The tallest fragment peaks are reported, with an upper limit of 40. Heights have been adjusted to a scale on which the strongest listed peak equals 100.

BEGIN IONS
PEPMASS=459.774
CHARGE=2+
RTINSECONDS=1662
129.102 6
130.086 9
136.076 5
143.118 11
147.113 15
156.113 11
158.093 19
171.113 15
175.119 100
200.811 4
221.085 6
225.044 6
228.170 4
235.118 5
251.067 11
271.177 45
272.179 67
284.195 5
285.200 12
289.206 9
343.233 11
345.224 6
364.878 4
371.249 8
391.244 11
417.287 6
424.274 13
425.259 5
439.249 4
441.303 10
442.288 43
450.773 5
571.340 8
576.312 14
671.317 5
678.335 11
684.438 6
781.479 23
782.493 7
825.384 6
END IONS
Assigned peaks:
y7	781.479
y1	147.113
b5	576.312
y7^2+	391.244
y3	343.233
y1-17	130.086
y5	571.340
y1-18	129.102
b2	235.118
precursor-18^2+	450.773
y2-18	228.170
Top candidate: HPIEVPVK [almost certain]
Mods: none
Chemical formula: C43H71N11O11
Bond coverage: 5 of 7
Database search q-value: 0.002
Residues whose order the peaks leave open: E4-V5, P6-V7

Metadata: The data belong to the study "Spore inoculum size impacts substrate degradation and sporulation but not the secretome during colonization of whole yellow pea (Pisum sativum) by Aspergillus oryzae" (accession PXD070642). The study covers Lathyrus oleraceus and Aspergillus oryzae RIB40. Proteins were subjected to digestion with trypsin. The instrument in this experiment was Orbitrap Exploris 480.